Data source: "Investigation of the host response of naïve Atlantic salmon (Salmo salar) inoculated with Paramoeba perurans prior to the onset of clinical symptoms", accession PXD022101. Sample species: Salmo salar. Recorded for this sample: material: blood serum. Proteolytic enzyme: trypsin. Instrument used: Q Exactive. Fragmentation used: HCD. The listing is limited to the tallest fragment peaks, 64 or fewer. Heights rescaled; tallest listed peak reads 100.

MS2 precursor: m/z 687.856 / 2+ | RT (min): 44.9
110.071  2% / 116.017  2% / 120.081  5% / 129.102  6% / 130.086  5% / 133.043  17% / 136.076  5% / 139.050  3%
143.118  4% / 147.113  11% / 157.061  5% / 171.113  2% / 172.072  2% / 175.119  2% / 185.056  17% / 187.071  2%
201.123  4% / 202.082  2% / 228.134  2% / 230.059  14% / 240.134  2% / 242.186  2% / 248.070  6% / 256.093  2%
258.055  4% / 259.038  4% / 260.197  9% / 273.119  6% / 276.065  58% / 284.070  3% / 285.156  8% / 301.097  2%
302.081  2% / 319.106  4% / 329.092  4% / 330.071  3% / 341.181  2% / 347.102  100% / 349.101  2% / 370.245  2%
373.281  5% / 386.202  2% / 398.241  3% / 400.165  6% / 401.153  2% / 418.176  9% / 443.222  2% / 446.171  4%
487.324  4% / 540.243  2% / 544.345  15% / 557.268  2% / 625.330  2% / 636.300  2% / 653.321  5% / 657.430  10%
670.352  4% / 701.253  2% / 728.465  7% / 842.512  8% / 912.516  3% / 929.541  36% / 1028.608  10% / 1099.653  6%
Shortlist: {"C[Carbamidomethyl]DAVSNALGNILK": "almost certain"}
Modifications: carbamidomethylation on C1; Molecular formula: C57H99N17O20S; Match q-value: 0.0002; From protein: Apolipoprotein B-100 (apoba, A0A1S3SQ44); Position in protein: 1533-1545; Organism: Salmo salar; Order not fixed by the main ion series: C1-D2
Fragment matches: y1-18 129.102, y1-17 130.086, a1 133.043, int(AV-28) 143.118, y1 147.113, int(AV) 171.113, int(GN) 172.072, int(DA) 187.071, int(SN) 202.082, int(NI) 228.134, y2-18 242.186, a2 248.070, b2-18 258.055, y2 260.197, int(SNA) 273.119, b2 276.065, int(LGN) 285.156, a3 319.106, b3-18 329.092, b3 347.102, y3 373.281, int(SNAL) 386.202, int(LGNI) 398.241, a4 418.176, b4 446.171, y4 487.324, y5 544.345, y6 657.430, b7-17 701.253, y7 728.465, y8 842.512, y9-17 912.516, y9 929.541, y10 1028.608, y11 1099.653